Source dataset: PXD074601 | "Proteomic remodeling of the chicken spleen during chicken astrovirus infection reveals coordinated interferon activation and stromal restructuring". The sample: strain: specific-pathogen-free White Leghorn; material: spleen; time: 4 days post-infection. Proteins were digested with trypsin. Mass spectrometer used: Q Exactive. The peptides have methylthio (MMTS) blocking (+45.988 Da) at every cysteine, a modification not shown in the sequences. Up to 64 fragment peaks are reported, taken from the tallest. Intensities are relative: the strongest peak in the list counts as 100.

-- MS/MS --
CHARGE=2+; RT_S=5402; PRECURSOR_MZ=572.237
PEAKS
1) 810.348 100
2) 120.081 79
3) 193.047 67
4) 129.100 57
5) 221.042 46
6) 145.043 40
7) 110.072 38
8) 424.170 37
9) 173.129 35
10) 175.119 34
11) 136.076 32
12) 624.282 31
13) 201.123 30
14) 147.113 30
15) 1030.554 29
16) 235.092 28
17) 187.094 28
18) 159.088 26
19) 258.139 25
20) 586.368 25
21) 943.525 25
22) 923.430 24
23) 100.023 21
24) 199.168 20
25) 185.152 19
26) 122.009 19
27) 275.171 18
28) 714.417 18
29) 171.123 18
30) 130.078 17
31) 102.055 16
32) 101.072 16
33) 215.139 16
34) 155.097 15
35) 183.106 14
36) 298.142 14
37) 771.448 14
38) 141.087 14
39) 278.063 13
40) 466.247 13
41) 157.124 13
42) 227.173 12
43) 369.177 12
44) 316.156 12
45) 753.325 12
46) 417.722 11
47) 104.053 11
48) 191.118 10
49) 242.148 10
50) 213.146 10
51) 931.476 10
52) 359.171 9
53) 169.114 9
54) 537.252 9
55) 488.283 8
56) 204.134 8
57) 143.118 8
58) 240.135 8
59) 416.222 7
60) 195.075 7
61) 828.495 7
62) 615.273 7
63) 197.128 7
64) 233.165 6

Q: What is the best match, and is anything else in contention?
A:
* ACIGESLCQK	very strong

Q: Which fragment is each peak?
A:
| m/z | ion |
|---|---|
| 101.072 | imm. Q |
| 102.055 | imm. E |
| 147.113 | y1 |
| 193.047 | a2 |
| 221.042 | b2 |
| 275.171 | y2 |
| 424.170 | y3 |
| 537.252 | y4 |
| 624.282 | y5 |
| 753.325 | y6 |
| 810.348 | y7 |
| 923.430 | y8 |